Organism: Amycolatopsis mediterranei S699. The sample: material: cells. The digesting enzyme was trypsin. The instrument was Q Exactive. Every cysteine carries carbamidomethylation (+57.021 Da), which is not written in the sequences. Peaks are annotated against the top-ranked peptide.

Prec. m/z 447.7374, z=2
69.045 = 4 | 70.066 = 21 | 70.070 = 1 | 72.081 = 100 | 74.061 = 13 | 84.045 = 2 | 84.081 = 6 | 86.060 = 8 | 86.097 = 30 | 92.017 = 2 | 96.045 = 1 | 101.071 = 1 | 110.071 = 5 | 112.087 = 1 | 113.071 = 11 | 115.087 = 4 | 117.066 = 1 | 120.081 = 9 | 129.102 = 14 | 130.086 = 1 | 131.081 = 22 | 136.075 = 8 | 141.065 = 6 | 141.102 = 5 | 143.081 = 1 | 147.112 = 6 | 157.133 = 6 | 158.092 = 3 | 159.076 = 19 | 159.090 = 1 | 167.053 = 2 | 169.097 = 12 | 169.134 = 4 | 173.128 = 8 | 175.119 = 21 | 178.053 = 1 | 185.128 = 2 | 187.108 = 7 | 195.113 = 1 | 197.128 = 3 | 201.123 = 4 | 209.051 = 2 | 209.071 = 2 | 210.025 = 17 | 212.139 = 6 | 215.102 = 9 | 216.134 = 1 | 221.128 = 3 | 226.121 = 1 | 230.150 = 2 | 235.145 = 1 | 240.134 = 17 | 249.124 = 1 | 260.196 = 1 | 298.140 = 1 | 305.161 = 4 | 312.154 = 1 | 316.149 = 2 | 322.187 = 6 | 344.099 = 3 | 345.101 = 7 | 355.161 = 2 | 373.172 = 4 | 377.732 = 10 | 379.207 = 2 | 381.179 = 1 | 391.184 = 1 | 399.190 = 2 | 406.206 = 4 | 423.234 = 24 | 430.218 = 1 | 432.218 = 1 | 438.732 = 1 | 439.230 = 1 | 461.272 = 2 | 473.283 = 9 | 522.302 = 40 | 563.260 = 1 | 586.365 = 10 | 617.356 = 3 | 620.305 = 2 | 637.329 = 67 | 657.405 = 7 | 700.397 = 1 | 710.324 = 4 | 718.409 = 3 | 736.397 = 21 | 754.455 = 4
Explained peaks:
175.119 → y1
322.187 → y2
423.234 → y3
522.302 → y4
637.329 → y5
736.397 → y6
159.076 → b2
373.172 → b4
158.092 → y1-NH3
305.161 → y2-NH3
406.206 → y3-NH3
620.305 → y5-NH3
141.065 → b2-H2O
240.134 → b3-H2O
355.161 → b4-H2O
131.081 → a2
230.150 → a3
438.732 → p-H2O++
173.128 → int TV-CO
187.108 → int VD-CO
201.123 → int TV
215.102 → int VD
221.128 → int TF-CO
249.124 → int TF
298.140 → int TVD-H2O
316.149 → int TVD
72.081 → immonium V
74.061 → immonium T
112.087 → immonium R-NH3
120.081 → immonium F
439.230 → p-H2O++ iso1
Best hit: GTVDVTFR
Confidence in the match: 99%
Mods: none; Monoisotopic mass: 893.4607 Da; Precursor mass error: -0.5 ppm; Explained intensity: 61%; Bonds covered: 6 of 7; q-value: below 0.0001; From protein: Peptidyl-prolyl cis-trans isomerase (RAM_10325, A0A9R0NTZ7); Protein positions: 31-38; Taxon: Amycolatopsis mediterranei; Observed mass: 893.460 Da; Order not shown by the fragments: G1-T2